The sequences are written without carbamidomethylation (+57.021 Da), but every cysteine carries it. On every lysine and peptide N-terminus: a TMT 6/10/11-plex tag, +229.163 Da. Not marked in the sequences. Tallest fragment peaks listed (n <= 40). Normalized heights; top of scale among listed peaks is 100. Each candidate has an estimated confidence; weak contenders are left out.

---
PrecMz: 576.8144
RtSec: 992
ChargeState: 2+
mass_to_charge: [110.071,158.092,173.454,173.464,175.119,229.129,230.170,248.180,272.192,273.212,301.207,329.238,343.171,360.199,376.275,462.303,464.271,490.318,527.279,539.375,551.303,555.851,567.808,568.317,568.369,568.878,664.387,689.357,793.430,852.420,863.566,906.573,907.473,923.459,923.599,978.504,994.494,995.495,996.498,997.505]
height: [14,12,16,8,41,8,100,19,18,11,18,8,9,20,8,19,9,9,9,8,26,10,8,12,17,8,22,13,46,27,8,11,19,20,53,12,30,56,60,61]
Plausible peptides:
1) AYSIENAR | almost certain, 99%
Modifications: only the fixed ones | Elemental formula: C47[13C]4H82N13[15N]O16 | Calculated mass: 1151.6138 Da | Precursor error: +0.4 ppm | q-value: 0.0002 | Protein match: Cilia- and flagella-associated protein 44 (CFAP44, Q96MT7) | Organism: Homo sapiens | Precursor neutral mass: 1151.614 Da | Order not fixed by the main ion series: none
Peak assignments: 158.092 (y1-NH3) | 175.119 (y1) | 229.129 (y2-NH3) | 230.170 (intact tag) | 273.212 (a1) | 301.207 (b1) | 343.171 (y3-NH3) | 360.199 (y3) | 464.271 (b2) | 551.303 (b3) | 567.808 (p-H2O²⁺) | 664.387 (b4) | 689.357 (y6) | 793.430 (b5) | 852.420 (y7) | 907.473 (b6) | 978.504 (b7)

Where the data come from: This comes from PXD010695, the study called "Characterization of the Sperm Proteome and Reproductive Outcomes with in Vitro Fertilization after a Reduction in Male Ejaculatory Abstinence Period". The origin of the sample is Homo sapiens. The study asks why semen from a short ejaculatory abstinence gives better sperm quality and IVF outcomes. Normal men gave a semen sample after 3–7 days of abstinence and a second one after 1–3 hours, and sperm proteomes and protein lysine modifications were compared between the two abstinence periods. Recorded for this sample: material: sperm from semen; clinical group: normal. enzyme=trypsin. Spectra were recorded on Orbitrap Fusion using HCD fragmentation.